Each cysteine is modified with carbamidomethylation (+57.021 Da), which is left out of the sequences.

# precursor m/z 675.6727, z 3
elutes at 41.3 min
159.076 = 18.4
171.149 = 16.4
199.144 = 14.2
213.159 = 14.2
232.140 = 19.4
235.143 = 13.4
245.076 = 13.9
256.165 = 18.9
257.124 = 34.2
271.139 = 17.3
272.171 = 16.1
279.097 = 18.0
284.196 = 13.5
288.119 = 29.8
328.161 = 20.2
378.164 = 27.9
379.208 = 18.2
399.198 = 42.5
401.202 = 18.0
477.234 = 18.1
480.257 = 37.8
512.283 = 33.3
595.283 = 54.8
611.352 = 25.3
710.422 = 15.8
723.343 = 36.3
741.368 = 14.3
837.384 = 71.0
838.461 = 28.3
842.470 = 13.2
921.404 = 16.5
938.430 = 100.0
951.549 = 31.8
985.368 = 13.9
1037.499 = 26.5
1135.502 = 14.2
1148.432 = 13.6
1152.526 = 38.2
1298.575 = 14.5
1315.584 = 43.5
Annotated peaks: y(2) (232.140), y(3) (379.208), y(4) (480.257), y(5) (595.283), y(6) (723.343), y(7) (837.384), y(8) (938.430), y(9) (1037.499), y(10) (1152.526), y(11) (1315.584), b(3) (257.124), b(4) (328.161), b(5) (399.198), b(6) (512.283), b(7) (611.352), b(8) (710.422), y(8)-NH3 (921.404), y(10)-NH3 (1135.502), VV-CO internal (171.149), VV internal (199.144), IV internal (213.159), AAI internal (256.165), AQA internal (271.139), YD internal (279.097), AIV internal (284.196), VYD internal (378.164), VVYD internal (477.234)
Best match: GAQAAIVVYDVTNQDTFGR (secure, 99%)
Modified residues: none | Formula: C88H137N25O30 | Calculated mass: 2023.9963 Da | Intensity explained: 77% | Backbone bonds with an ion: 15 of 18 | Source protein: small monomeric GTPase (NEZAVI_LOCUS2597, A0A9P0GXN8)

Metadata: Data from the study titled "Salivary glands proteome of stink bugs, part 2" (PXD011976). Sample: Nezara viridula. Experimental condition: material: salivary glands; sex and stage: mature female; extract: soluble protein extract, trypsin digest. The enzyme used for digestion was trypsin. Acquired on Q Exactive Plus.